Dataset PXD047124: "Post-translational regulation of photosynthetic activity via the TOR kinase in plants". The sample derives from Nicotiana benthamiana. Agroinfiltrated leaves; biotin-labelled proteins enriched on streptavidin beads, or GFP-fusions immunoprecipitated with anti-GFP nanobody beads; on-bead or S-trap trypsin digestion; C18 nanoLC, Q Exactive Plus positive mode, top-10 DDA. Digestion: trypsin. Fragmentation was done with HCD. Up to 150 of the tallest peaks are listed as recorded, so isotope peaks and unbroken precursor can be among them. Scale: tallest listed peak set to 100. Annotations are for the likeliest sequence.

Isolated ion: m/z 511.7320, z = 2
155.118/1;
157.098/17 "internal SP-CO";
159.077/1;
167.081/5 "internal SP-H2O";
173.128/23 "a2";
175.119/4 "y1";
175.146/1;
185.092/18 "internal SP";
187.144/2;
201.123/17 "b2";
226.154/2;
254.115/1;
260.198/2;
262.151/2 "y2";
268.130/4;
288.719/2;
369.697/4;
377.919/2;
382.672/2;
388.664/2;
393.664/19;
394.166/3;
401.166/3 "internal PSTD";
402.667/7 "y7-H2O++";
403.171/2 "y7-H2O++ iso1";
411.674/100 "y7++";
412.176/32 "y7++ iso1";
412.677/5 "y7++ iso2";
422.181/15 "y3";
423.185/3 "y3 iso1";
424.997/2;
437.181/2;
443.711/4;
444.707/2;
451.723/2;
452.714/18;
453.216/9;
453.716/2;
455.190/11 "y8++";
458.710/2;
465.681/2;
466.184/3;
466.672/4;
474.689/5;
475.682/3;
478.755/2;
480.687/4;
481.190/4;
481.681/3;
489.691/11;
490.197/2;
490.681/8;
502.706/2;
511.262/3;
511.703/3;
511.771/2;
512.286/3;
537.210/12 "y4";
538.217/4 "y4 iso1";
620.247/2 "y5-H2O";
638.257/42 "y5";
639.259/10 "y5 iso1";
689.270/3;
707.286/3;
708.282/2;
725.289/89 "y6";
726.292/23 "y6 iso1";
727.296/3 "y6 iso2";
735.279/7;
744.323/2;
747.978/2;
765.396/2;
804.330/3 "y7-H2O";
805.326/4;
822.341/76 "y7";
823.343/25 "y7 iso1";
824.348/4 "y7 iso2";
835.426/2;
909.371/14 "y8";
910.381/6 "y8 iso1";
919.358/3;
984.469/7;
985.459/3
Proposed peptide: ISPSTDC(cam)SR (confidence 99%)
Formula: C39H67N13O17S | Precursor error: -0.4 ppm | Share of listed intensity explained: 74% | Bond coverage: 8 of 8 | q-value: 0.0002 | Precursor neutral mass: 1021.449 Da